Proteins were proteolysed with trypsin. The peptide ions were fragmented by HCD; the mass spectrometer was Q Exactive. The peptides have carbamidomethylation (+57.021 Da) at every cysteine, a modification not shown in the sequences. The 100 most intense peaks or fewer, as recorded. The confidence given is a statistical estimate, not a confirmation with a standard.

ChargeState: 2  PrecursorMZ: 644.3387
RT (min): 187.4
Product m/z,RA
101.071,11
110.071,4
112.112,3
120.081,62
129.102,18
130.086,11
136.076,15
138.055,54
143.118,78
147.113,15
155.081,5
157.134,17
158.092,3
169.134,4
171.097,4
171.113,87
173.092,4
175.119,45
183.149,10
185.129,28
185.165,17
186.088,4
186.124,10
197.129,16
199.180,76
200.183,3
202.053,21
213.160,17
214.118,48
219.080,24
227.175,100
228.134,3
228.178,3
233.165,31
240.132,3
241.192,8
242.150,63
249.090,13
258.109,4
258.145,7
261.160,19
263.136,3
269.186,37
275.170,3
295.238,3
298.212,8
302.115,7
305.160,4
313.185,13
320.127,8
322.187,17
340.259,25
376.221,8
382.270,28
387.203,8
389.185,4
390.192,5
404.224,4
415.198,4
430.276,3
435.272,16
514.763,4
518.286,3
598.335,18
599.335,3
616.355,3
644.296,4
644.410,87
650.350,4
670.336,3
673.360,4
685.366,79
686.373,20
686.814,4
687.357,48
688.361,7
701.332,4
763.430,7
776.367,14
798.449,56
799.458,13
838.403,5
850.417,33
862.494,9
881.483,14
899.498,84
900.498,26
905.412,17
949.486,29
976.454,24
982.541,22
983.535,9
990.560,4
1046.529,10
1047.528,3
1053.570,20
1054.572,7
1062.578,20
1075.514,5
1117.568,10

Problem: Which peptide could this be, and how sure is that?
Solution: GLAM(ox)TLSYLFR
Probability correct: 99%

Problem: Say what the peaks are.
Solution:
175.119,y1
322.187,y2
435.272,y3
598.335,y4
685.366,y5
798.449,y6
899.498,y7
1046.529,y8
1117.568,y9
171.113,b2
242.150,b3
389.185,b4
158.092,y1-NH3
305.160,y2-NH3
881.483,y7-H2O
982.541,y8-CH4SO
514.763,y8-H2O++
1053.570,y9-CH4SO
143.118,a2
302.115,AM(ox)T-H2O internal
320.127,AM(ox)T internal
120.081,immonium F
136.076,immonium Y
599.335,y4 M+1
686.373,y5 M+1
799.458,y6 M+1
900.498,y7 M+1
1047.528,y8 M+1
1054.572,y9-CH4SO M+1
Probable second peptide in the scan: LLIVYPWTQR, 2+, precursor 644.88. Ions: b2 227.175, b3 340.259, y3 404.224, y5 687.357, y6 850.417, y7 949.486, y8 1062.578